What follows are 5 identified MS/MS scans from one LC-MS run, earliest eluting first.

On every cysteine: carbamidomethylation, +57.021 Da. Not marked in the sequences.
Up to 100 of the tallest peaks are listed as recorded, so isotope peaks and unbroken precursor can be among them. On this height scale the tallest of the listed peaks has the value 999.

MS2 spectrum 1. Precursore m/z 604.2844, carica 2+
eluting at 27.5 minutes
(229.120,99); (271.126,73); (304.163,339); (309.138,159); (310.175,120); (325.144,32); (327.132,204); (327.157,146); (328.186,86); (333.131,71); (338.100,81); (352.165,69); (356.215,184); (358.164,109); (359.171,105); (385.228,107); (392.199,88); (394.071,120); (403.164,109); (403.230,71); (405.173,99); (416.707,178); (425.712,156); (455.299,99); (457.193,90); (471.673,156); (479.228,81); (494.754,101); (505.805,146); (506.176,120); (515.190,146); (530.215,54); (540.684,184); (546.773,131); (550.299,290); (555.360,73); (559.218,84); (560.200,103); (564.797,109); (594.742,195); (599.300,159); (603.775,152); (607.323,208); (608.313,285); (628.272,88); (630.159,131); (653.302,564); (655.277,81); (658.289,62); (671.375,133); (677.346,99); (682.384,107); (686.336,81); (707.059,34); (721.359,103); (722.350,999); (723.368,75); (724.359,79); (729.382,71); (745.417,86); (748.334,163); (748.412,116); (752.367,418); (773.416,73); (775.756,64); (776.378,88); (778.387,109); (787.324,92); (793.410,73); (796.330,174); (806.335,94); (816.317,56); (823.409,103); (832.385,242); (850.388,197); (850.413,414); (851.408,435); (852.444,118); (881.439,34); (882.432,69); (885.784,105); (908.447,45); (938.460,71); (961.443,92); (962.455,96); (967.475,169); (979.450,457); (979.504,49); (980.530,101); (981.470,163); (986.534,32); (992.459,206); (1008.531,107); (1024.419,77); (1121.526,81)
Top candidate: DLEQN[Deamidated]GFVER [98%]
Mass error: +2.1 ppm
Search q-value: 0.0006
From protein: MarR-family transcriptional regulator (CCNA_01913, A0A0H3C8H9)
Precursor neutral mass: 1206.554 Da
Peaks accounted for:
| m/z | ion |
|---|---|
| 229.12 | b(2) |
| 304.16 | y(2) |
| 358.16 | b(3) |
| 385.23 | y(3)-H2O |
| 403.23 | y(3) |
| 416.71 | y(7)-H2O^2 |
| 425.71 | y(7)^2 |
| 546.77 | y(9)^2 |
| 550.30 | y(4) |
| 607.32 | y(5) |
| 722.35 | y(6) |
| 787.32 | b(7)-H2O |
| 850.41 | y(7) |
| 961.44 | y(8)-H2O |
| 962.46 | y(8)-H2O iso1 |
| 979.45 | y(8) |

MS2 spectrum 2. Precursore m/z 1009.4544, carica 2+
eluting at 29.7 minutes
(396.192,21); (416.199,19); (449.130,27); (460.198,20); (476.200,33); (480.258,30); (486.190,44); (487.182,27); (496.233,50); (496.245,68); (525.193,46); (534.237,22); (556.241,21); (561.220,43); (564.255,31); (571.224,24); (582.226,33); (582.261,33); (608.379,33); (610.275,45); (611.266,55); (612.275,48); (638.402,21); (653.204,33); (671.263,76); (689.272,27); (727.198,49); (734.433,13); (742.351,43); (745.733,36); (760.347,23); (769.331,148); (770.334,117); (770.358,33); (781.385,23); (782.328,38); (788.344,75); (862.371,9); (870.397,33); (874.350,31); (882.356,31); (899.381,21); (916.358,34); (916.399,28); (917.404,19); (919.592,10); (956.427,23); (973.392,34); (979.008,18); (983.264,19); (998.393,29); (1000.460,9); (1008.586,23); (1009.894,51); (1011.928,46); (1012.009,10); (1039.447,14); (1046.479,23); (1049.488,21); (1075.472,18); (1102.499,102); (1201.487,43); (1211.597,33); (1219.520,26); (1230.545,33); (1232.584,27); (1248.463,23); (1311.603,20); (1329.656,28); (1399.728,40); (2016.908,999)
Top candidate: TGDTEGGAVQGTYGLN[Deamidated]YGEK [85%] / anything else [15%]
Mass error: +1.5 ppm
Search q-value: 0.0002
Precursor neutral mass: 2016.894 Da
Peaks accounted for:
| m/z | ion |
|---|---|
| 486.19 | b(5)-H2O |
| 496.25 | y(4) |
| 561.22 | b(6) |
| 611.27 | y(5) |
| 671.26 | b(8)-H2O |
| 689.27 | b(8) |
| 760.35 | a(9) |
| 781.39 | y(7) |
| 788.34 | b(9) |
| 899.38 | b(10)-NH3 |
| 916.40 | b(10) |
| 917.40 | b(10) iso1 |
| 1000.46 | precursor-H2O^2 |
| 1102.50 | y(10) |
| 1219.52 | b(13)-H2O |
| 1230.55 | y(11) |
| 1311.60 | y(12)-H2O |
| 1329.66 | y(12) |

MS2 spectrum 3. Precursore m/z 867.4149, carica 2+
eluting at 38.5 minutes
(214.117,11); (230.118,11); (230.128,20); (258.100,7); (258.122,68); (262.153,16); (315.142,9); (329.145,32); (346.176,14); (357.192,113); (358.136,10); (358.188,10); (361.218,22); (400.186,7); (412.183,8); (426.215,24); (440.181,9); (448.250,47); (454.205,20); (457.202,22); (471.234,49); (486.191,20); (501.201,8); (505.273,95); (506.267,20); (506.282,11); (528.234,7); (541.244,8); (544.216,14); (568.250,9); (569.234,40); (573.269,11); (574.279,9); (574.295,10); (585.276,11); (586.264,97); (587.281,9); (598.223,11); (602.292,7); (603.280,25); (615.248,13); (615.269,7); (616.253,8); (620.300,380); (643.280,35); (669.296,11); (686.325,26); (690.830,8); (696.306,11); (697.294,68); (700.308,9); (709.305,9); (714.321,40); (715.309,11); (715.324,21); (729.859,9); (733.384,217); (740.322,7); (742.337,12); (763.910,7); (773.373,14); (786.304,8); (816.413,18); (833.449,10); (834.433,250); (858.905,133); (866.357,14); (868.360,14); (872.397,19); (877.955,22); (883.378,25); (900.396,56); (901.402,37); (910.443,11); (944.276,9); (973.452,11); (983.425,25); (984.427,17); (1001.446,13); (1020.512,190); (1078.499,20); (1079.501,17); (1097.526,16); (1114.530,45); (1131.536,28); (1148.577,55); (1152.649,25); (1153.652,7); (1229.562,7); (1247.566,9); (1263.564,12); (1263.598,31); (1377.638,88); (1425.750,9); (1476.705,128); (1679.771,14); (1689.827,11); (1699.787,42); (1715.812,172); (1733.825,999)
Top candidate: WAVNDQWTLN[Deamidated]GSVSR [99%]
Mass error: -1.0 ppm
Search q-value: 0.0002
From protein: Long-chain fatty acid transport protein (CCNA_02179, A0A0H3CA13)
Precursor neutral mass: 1732.815 Da
Peaks accounted for:
| m/z | ion |
|---|---|
| 214.12 | internal-VN |
| 230.13 | a(2) |
| 258.12 | b(2) |
| 262.15 | y(2) |
| 329.15 | internal-VND |
| 357.19 | b(3) |
| 358.14 | internal-NDQ |
| 358.19 | y(7)-H2O^2 |
| 361.22 | y(3) |
| 400.19 | internal-AVND |
| 448.25 | y(4) |
| 454.21 | b(4)-NH3 |
| 457.20 | internal-VNDQ |
| 471.23 | b(4) |
| 505.27 | y(5) |
| 506.28 | y(5) iso1 |
| 544.22 | internal-NDQW |
| 568.25 | b(5)-H2O |
| 569.23 | b(5)-NH3 |
| 586.26 | b(5) |
| 602.29 | y(6)-H2O |
| 603.28 | y(6)-NH3 |
| 620.30 | y(6) |
| 686.33 | a(6) |
| 696.31 | b(6)-H2O |
| 697.29 | b(6)-NH3 |
| 714.32 | b(6) |
| 715.32 | b(6) iso1 |
| 729.86 | y(13)-H2O^2 |
| 733.38 | y(7) |
| 816.41 | y(8)-H2O |
| 834.43 | y(8) |
| 858.91 | precursor-NH3^2 |
| 883.38 | b(7)-NH3 |
| 900.40 | b(7) |
| 901.40 | b(7) iso1 |
| 973.45 | a(8) |
| 1001.45 | b(8) |
| 1020.51 | y(9) |
| 1114.53 | b(9) |
| 1131.54 | y(10)-NH3 |
| 1148.58 | y(10) |
| 1229.56 | b(10) |
| 1263.60 | y(11) |
| 1377.64 | y(12) |
| 1476.71 | y(13) |
| 1733.83 | precursor |

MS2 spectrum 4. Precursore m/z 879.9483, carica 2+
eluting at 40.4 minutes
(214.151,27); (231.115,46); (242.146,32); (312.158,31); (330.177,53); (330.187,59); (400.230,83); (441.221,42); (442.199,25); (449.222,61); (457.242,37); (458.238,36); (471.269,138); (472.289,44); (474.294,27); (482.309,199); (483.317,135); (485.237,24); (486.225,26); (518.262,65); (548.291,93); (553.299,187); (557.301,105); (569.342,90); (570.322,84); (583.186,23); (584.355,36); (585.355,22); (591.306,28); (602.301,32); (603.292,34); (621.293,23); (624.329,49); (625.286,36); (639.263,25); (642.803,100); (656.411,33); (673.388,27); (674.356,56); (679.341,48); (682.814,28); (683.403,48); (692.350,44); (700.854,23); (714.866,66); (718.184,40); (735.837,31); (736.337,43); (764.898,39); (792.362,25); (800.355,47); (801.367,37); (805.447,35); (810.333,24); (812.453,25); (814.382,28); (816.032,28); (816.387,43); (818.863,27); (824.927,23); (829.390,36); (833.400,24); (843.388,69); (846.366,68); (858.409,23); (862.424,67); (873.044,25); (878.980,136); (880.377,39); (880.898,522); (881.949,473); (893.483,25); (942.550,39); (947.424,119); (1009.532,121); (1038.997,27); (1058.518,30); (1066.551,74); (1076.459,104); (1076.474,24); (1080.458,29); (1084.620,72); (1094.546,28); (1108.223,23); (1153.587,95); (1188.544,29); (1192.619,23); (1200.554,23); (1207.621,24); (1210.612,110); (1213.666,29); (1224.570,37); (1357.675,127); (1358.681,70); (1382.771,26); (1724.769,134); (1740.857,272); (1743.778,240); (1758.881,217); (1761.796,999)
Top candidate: VMVAFGSGPDDLSPPLR picked at isotope +1 [99%]
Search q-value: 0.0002
From protein: fructokinase (CCNA_01192, A0A0H3C5W7)
Precursor neutral mass: 1757.882 Da (M+1 peak)
Peaks accounted for:
| m/z | ion |
|---|---|
| 231.12 | b(2) |
| 330.19 | b(3) |
| 482.31 | y(4) |
| 483.32 | y(4) iso1 |
| 548.29 | b(5) |
| 569.34 | y(5) |
| 679.34 | y(13)^2 |
| 692.35 | b(7) |
| 714.87 | y(14)^2 |
| 1009.53 | y(9) |
| 1066.55 | y(10) |
| 1076.47 | b(11) |
| 1153.59 | y(11) |
| 1210.61 | y(12) |
| 1357.68 | y(13) |
| 1358.68 | y(13) iso1 |

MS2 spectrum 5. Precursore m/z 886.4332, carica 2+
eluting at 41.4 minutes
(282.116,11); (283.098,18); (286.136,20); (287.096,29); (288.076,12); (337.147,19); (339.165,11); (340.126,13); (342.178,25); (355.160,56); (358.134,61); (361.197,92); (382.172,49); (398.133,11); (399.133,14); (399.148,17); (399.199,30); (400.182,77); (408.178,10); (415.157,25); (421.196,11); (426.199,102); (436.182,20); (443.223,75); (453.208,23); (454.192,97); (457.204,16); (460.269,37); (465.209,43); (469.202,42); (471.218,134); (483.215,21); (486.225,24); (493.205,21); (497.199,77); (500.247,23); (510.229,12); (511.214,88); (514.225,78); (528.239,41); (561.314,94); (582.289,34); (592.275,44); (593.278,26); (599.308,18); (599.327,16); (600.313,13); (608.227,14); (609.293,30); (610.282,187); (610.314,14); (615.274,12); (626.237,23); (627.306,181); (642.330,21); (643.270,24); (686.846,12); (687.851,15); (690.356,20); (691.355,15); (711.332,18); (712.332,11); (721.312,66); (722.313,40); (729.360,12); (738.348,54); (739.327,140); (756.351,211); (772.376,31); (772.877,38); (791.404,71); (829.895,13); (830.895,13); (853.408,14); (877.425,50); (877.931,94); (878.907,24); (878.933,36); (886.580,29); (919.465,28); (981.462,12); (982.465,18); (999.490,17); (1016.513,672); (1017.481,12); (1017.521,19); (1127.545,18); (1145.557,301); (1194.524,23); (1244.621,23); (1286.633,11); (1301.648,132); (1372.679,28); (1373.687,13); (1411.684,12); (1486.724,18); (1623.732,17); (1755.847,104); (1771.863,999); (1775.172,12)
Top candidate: LDGNAGVEPQTETVWR [99%]
Mass error: -1.0 ppm
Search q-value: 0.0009
From protein: Elongation factor G (fusA, B8H414)
Precursor neutral mass: 1770.852 Da
Termini: one end was not made by the enzyme
Peaks accounted for:
| m/z | ion |
|---|---|
| 286.14 | b(3) |
| 287.10 | internal-DGN |
| 342.18 | internal-NAGV |
| 355.16 | internal-EPQ |
| 358.13 | internal-DGNA |
| 361.20 | y(2) |
| 382.17 | b(4)-H2O |
| 400.18 | b(4) |
| 443.22 | a(5) |
| 453.21 | b(5)-H2O |
| 454.19 | b(5)-NH3 |
| 460.27 | y(3) |
| 471.22 | b(5) |
| 500.25 | y(8)-NH3^2 |
| 510.23 | b(6)-H2O |
| 511.21 | b(6)-NH3 |
| 528.24 | b(6) |
| 561.31 | y(4) |
| 609.29 | b(7)-H2O |
| 610.28 | b(7)-NH3 |
| 627.31 | b(7) |
| 642.33 | y(11)-H2O^2 |
| 686.85 | y(12)^2 |
| 690.36 | y(5) |
| 691.36 | y(5) iso1 |
| 738.35 | b(8)-H2O |
| 739.33 | b(8)-NH3 |
| 756.35 | b(8) |
| 772.38 | y(14)^2 |
| 772.88 | y(14)^2 iso1 |
| 791.40 | y(6) |
| 829.90 | y(15)^2 |
| 853.41 | b(9) |
| 877.43 | precursor-H2O^2 |
| 877.93 | precursor-NH3^2 |
| 919.47 | y(7) |
| 981.46 | b(10) |
| 999.49 | y(8)-NH3 |
| 1016.51 | y(8) |
| 1017.52 | y(8) iso1 |
| 1127.55 | y(9)-H2O |
| 1145.56 | y(9) |
| 1194.52 | b(12)-NH3 |
| 1244.62 | y(10) |
| 1301.65 | y(11) |
| 1372.68 | y(12) |
| 1373.69 | y(12) iso1 |
| 1411.68 | b(14) |
| 1486.72 | y(13) |
| 1771.86 | precursor |

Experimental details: Sample species: Caulobacter vibrioides NA1000. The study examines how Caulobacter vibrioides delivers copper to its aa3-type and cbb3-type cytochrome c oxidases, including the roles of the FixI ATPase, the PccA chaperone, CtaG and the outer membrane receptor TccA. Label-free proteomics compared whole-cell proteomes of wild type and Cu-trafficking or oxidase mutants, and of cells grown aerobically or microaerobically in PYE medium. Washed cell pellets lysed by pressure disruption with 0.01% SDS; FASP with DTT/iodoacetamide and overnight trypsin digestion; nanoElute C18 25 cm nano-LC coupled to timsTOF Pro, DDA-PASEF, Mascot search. Cleaved with trypsin. Measurements were performed with timsTOF Pro as the instrument.